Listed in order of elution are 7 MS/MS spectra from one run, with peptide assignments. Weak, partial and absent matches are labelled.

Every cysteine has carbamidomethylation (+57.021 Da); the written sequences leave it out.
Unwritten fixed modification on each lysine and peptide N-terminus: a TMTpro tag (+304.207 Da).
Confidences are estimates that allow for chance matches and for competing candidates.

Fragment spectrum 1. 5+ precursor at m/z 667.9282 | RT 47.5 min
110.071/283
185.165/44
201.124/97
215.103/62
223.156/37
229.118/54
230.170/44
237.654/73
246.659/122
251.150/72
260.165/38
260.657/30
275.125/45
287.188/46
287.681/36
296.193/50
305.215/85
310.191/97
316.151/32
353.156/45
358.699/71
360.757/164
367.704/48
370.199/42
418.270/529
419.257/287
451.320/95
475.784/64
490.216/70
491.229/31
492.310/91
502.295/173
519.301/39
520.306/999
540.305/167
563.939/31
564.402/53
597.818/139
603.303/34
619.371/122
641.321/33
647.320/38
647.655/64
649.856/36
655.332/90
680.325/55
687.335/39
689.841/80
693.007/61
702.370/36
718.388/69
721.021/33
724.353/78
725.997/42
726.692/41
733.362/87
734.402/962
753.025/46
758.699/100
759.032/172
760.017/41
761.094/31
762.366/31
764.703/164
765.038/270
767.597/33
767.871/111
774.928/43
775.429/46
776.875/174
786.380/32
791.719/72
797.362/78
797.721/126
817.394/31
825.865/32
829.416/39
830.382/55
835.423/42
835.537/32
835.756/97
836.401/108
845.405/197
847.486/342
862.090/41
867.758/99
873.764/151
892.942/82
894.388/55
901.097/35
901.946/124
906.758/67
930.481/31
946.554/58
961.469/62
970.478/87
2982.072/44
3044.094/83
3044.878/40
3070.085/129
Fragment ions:
451.320  y1 +K
564.402  y2 +L
360.757  y3^2+ +R
835.537  y4 +D
418.270  y4^2+
475.784  y5^2+ +D
540.305  y6^2+ +E
597.818  y7^2+ +D
655.332  y8^2+ +D
825.865  y11^2+ +SSS[+79.9663]
894.388  y12^2+ +H
797.362  y17^3+
830.382  y18^3+ +V
419.257  b1 +N
520.306  b2 +T
619.371  b3 +V
734.402  b4 +D
847.486  b5 +L
946.554  b6 +V
649.856  b9^2+ +NTH
718.388  b10^2+ +H
774.928  b11^2+ +L
930.481  b14^2+ +HSS
689.841  y9-H3PO4^2+
733.362  y10-H3PO4^2+
776.875  y11-H3PO4^2+
845.405  y12-H3PO4^2+
901.946  y13-H3PO4^2+
970.478  y14-H3PO4^2+
502.295  b2-H2O
492.310  a2
201.124  int(TV)
215.103  int(VD)
223.156  int(HL-CO)
229.118  int(DL)
251.150  int(HL)
275.125  int(HH)
316.151  int(TVD)
353.156  int(NTH)
490.216  int(NTHH)
110.071  Imm-H
305.215  intact tag
775.429  b11^2+ isotope
First choice: NTVDLVNTHHLHSSS[+79.9663]DDEDDRLK (high, 95%)
Mods: phosphorylation on S15
Calculated monoisotopic mass: 3334.6076 Da
Error: -0.9 ppm
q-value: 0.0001
Species: Mus musculus

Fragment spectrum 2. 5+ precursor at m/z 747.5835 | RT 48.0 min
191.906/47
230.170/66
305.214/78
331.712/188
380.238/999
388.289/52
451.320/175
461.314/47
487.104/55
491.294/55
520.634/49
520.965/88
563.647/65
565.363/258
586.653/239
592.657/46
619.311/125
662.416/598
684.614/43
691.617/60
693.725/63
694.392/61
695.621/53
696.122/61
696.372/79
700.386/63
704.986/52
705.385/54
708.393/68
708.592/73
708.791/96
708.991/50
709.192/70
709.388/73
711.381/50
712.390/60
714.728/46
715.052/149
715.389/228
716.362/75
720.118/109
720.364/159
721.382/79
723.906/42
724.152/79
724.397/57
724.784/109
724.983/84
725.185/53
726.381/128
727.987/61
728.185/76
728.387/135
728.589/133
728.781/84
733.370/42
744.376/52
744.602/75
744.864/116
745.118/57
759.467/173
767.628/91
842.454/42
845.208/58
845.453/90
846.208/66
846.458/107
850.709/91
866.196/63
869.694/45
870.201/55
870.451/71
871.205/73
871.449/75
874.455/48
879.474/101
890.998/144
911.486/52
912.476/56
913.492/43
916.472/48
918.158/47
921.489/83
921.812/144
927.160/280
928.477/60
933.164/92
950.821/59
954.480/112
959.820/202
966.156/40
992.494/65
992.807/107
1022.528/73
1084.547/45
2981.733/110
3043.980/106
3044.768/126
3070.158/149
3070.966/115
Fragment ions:
451.320  y1 +K
565.363  y2 +N
662.416  y3 +P
331.712  y3^2+
759.467  y4 +P
380.238  y4^2+
890.998  y13^2+
461.314  b1 +R
727.987  prec-H3PO4^5+
305.214  intact tag
728.185  prec-H3PO4^5+ isotope
728.387  prec-H3PO4^5+ 2nd isotope
728.589  prec-H3PO4^5+ 3rd isotope
First choice: RPNKQEES[+79.9663]ES[+79.9663]PVDRPLTENPPNK (high, 90%)
Mods: phosphorylation on S8 and phosphorylation on S10
Calculated monoisotopic mass: 3732.8695 Da
Error: +3.1 ppm
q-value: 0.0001
Species: Mus musculus

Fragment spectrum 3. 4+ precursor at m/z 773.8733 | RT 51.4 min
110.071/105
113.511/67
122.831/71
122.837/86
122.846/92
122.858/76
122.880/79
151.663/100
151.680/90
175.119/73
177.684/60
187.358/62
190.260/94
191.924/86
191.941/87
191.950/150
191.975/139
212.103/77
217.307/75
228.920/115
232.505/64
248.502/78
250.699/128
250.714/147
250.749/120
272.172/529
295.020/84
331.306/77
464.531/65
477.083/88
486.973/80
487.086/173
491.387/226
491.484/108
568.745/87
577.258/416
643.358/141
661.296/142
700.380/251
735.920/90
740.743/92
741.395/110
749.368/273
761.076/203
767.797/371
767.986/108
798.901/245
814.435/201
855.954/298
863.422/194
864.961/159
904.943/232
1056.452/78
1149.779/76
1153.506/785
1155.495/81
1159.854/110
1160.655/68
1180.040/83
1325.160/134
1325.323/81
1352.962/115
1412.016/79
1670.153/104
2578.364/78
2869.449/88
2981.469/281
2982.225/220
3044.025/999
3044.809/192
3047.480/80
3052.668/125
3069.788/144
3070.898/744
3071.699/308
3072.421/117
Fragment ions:
175.119  y1 +R
272.172  y2 +P
661.296  y5 +MEE
1056.452  y9
1153.506  y10 +P
577.258  y10^2+
749.368  b7^2+
798.901  b8^2+ +V
863.422  b9^2+ +E
568.745  y10-NH3^2+
643.358  b6-H3PO4^2+
700.380  b7-H3PO4^2+
814.435  b9-H3PO4^2+
864.961  b10-H3PO4^2+
904.943  b10-H2O^2+
110.071  Imm-H
First choice: KYS[+79.9663]NSDNVETIPNSGHMEEPR (low, 55%); else KYSNS[+79.9663]DNVETIPNSGHMEEPR (low, 40%)
Species: Mus musculus

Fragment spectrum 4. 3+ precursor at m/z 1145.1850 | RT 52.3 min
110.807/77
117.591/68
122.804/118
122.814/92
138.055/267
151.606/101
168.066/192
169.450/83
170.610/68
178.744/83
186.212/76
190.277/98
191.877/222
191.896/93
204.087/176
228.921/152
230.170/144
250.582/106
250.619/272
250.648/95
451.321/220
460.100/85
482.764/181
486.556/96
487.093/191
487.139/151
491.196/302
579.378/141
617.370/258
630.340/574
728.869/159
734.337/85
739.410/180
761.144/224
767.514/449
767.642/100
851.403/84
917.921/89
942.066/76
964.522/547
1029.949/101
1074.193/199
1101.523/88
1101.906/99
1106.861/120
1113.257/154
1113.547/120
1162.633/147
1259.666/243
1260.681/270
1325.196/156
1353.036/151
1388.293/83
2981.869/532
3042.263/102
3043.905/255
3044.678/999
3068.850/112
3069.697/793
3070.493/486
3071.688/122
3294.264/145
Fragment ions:
451.321  y1 +K
579.378  y2 +Q
739.410  y3 +C
964.522  y5 +PQ
482.764  y5^2+
1162.633  y7 +PT
1259.666  y8 +P
630.340  y8^2+
617.370  b3-H3PO4
734.337  b10-NH3^2+
First choice: SRS[+79.9663]PSQNSQQSFDSSS[+79.9663]PPTPQCQK (very low, 30%); else SRS[+79.9663]PSQNSQQSFDS[+79.9663]SSPPTPQCQK (very low, 5%); else S[+79.9663]RSPSQNSQQSFDSSS[+79.9663]PPTPQCQK (very low, 5%); else SRS[+79.9663]PSQNSQQS[+79.9663]FDSSSPPTPQCQK (very low, 5%)

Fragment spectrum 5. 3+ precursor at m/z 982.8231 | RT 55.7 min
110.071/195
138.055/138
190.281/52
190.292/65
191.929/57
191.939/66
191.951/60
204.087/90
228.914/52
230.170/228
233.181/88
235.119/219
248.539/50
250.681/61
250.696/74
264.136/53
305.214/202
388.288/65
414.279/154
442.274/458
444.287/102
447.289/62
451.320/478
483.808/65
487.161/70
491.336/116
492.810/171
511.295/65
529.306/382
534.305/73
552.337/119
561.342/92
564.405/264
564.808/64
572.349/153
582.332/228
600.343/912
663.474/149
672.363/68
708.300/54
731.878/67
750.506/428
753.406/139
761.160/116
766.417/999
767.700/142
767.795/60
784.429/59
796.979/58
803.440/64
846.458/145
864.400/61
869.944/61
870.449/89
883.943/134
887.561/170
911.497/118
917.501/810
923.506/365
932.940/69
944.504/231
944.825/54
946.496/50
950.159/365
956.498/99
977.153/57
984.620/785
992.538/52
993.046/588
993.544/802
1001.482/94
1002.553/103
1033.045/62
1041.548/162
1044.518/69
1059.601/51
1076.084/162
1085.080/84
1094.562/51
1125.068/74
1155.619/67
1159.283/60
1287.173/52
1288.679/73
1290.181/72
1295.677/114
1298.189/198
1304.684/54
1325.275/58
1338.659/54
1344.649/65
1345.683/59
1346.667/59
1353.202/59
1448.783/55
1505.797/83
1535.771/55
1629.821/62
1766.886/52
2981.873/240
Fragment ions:
451.320  y1 +K
564.405  y2 +L
663.474  y3 +V
750.506  y4 +S
887.561  y5 +H
444.287  y5^2+
984.620  y6 +P
492.810  y6^2+
561.342  y7^2+ +H
442.274  b1 +H
529.306  b2 +S
600.343  b3 +A
864.400  b5 +PS[+79.9663]
483.808  y6-H2O^2+
552.337  y7-H2O^2+
1448.783  y10-H3PO4
1505.797  y11-H3PO4
753.406  y11-H3PO4^2+
846.458  y13-H3PO4^2+
993.046  y16-H3PO4^2+
1125.068  y18-H3PO4^2+
511.295  b2-H2O
582.332  b3-H2O
766.417  b5-H3PO4
1059.601  b8-H3PO4
932.940  b15-H3PO4^2+
414.279  a1
572.349  a3
950.159  prec-H3PO4^3+
977.153  prec-NH3^3+
235.119  int(HP)
534.305  int(PHSVL)
110.071  Imm-H
305.214  intact tag
993.544  y16-H3PO4^2+ isotope
First choice: HSAPS[+79.9663]PPVSVGS[+79.9663]EEHPHSVLK (high, 95%)
Mods: phosphorylation on S5 and phosphorylation on S12
Calculated monoisotopic mass: 2945.4335 Da
Error: +4.7 ppm
Species: Mus musculus

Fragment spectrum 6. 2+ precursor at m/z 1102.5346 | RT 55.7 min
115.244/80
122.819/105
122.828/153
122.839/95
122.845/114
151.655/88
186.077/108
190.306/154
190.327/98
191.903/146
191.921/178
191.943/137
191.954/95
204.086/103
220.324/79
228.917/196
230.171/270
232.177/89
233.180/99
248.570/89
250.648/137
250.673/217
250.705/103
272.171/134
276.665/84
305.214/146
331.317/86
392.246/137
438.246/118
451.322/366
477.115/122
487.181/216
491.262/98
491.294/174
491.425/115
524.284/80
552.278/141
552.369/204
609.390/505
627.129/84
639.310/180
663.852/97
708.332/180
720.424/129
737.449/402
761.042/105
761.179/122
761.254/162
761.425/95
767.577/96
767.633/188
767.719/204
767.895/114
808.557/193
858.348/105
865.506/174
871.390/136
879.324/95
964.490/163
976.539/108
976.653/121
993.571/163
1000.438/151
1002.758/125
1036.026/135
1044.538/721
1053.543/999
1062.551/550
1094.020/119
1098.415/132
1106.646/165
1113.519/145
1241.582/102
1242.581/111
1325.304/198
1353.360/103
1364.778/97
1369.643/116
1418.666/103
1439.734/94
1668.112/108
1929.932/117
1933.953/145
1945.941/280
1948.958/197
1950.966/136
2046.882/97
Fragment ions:
451.322  y1 +K
552.369  y2 +T
609.390  y3 +G
737.449  y4 +Q
865.506  y5 +Q
993.571  y6 +Q
1106.646  y7 +L
392.246  b1 +S
552.278  b2 +C
639.310  b3 +S
1098.415  b6 +S[+79.9663]YE
720.424  y4-NH3
976.539  y6-NH3
708.332  b4-H3PO4
871.390  b5-H3PO4
1000.438  b6-H3PO4
1113.519  b7-H3PO4
1241.582  b8-H3PO4
1369.643  b9-H3PO4
524.284  a2
1053.543  prec-H3PO4^2+
1094.020  prec-NH3^2+
305.214  intact tag
1242.581  b8-H3PO4 isotope
First choice: SCSS[+79.9663]YELQQQGTK (very high, 98%)
Mods: phosphorylation on S4
Calculated monoisotopic mass: 2203.0477 Da
Error: +3.1 ppm
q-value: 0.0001
Species: Mus musculus

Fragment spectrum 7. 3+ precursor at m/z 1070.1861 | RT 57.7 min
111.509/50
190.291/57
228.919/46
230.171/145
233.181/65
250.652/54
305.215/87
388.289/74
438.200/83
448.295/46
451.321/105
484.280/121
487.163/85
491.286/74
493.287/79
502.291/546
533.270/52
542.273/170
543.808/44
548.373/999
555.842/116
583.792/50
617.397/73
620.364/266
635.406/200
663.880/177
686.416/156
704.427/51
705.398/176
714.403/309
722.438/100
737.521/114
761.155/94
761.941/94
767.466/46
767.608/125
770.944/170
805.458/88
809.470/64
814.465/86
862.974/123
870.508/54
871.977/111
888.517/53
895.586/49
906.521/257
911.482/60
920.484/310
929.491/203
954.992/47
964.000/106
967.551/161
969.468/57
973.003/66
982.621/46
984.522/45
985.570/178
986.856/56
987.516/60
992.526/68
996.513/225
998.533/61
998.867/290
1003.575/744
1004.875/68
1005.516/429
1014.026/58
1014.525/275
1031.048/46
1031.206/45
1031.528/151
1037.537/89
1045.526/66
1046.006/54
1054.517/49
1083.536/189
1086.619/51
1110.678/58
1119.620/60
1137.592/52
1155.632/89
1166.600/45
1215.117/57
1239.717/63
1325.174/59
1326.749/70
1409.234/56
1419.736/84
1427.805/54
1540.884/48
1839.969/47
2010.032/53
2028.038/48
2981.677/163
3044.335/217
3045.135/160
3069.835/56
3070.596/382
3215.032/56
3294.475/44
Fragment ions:
451.321  y1 +K
548.373  y2 +P
635.406  y3 +S
722.438  y4 +S
809.470  y5 +S
906.521  y6 +P
1003.575  y7 +P
502.291  y7^2+
737.521  b1 +K
895.586  b3 +SA
448.295  b3^2+
982.621  b4 +S
1110.678  b5 +Q
555.842  b5^2+
1239.717  b6 +E
620.364  b6^2+
1326.749  b7 +S
663.880  b7^2+
1427.805  b8 +T
714.403  b8^2+
1540.884  b9 +L
770.944  b9^2+
969.468  b12^2+ +S[+79.9663]DD
617.397  y3-H2O
704.427  y4-H2O
888.517  y6-H2O
985.570  y7-H2O
493.287  y7-H2O^2+
1086.619  y8-H3PO4
543.808  y8-H3PO4^2+
583.792  y8-H2O^2+
761.941  b9-H2O^2+
805.458  b10-H3PO4^2+
862.974  b11-H3PO4^2+
1839.969  b12-H3PO4
920.484  b12-H3PO4^2+
964.000  b13-H3PO4^2+
1054.517  b14-H3PO4^2+
1037.537  prec-H3PO4^3+
305.215  intact tag
First choice: KSASQESTLS[+79.9663]DDST[+79.9663]PPSSSPK (moderate, 80%); else KSASQESTLSDDS[+79.9663]T[+79.9663]PPSSSPK (very low, 10%)
Species: Mus musculus

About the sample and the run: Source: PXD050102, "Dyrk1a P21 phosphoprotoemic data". The sample analysed here came from Mus musculus. Sample details: material: whole brain; time: postnatal day 21; extract: phosphopeptide immunoaffinity enrichment. Enzyme: trypsin. Acquisition details: instrument Orbitrap Fusion, fragmentation HCD.